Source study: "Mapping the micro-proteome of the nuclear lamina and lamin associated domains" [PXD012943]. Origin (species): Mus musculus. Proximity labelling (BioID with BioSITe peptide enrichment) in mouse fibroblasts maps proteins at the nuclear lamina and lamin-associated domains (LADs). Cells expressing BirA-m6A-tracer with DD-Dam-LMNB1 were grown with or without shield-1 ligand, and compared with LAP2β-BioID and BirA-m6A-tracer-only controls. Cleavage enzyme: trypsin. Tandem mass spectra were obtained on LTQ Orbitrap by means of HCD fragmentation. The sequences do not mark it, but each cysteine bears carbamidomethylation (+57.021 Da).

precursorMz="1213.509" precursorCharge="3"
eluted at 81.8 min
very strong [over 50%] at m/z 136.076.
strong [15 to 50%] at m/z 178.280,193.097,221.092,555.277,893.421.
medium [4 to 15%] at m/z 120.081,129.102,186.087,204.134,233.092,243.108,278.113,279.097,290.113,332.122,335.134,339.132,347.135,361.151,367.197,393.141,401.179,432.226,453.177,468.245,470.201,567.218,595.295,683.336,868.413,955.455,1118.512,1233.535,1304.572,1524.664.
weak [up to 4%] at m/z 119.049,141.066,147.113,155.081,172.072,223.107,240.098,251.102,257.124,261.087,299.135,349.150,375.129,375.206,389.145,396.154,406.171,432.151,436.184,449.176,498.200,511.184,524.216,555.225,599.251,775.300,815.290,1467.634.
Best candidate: GYNGYGGGPGGNYGSGSYNDFGNYNQQPSNYGPMK
Conf.: low
Observed mass: 3637.505 Da
Fragment annotation: immonium Y (136.08), a2 (193.10), y8 (893.42), b2 (221.09), internal GYG (278.11), b3 (335.13), internal YND (393.14), y1-H2O (129.10), y4 (432.23), immonium F (120.08), y5 (595.30), internal GGG (172.07), internal YNGY (498.20), y3 (375.21), internal PSN (299.14), y1 (147.11), b5 (555.23), internal YNQ (406.17), internal GNYN (449.18), b4-NH3 (375.13)